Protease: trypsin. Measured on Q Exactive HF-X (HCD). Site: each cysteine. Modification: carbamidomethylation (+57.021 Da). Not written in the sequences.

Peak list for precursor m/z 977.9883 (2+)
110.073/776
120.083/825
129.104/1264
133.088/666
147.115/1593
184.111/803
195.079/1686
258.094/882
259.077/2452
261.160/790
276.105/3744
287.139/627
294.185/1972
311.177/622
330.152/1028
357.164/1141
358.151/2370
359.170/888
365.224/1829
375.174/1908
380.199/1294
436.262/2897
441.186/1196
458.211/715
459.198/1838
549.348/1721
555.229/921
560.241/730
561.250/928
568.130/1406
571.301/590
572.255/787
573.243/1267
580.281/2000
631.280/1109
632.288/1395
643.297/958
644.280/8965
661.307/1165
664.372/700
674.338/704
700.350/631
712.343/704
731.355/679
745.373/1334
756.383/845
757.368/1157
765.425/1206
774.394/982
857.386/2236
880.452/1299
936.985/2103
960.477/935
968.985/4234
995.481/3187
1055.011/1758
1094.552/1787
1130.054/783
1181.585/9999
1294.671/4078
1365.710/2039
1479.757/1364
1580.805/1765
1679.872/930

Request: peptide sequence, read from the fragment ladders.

Precursor m/z 977.9883, charge 2+, neutral mass 1953.962 Da.

y series | from C-terminus | start H2O + H+ (19.018):
y1 147.115: +128.097 = K
y2 294.185: +147.070 = F
y3 365.224: +71.039 = A
y4 436.262: +71.038 = A
y5 549.348: +113.086 = L/I
y6 664.372: +115.024 = D
y7 765.425: +101.053 = T
y8 880.452: +115.027 = D
y9 995.481: +115.029 = D
y10 1094.552: +99.071 = V
y11 1181.585: +87.033 = S
y12 1294.671: +113.086 = L/I
y13 1365.710: +71.039 = A
y14 1479.757: +114.047 = N
y15 1580.805: +101.048 = T
y16 1679.872: +99.067 = V
Delta mass, final y ion to intact peptide (MH+): 275.10 = a gap that fits M(+15.99) + Q (order open)

b ladder (N-terminus first), start = proton (1.007):
b2 276.105: +275.098 = a gap that fits M(+15.99) + Q (order open)
b3 375.174: +99.069 = V
b ion 661.307: +286.133 = a stretch that the mass alone does not identify
b ion 774.394: +113.087 = L/I

From these steps alone: (275.098 Da)VTNALSVDDTDLAAFK. I and L are not distinguished.

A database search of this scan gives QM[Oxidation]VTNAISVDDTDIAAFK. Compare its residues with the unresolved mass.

275.098 Da is QM[Oxidation], whose residues add up to 275.094.
The peptide's calculated mass is 1953.935 Da.

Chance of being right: 0.99
Annotated peaks:
120.08: imm. F
129.10: y1-H2O
147.12: y1
258.09: b2-H2O
259.08: b2-NH3
276.11: b2
287.14: internal-TNA
294.19: y2
311.18: b3-CH4SO
357.16: b3-H2O
358.15: b3-NH3
365.22: y3
375.17: b3
436.26: y4
458.21: b4-H2O
459.20: b4-NH3
549.35: y5
572.26: b5-H2O
573.24: b5-NH3
643.30: b6-H2O
644.28: b6-NH3
661.31: b6
664.37: y6
756.38: b7-H2O
757.37: b7-NH3
765.43: y7
774.39: b7
880.45: y8
968.99: parent-H2O²⁺
995.48: y9
1094.55: y10
1181.59: y11
1294.67: y12
1365.71: y13
1479.76: y14
1580.81: y15
1679.87: y16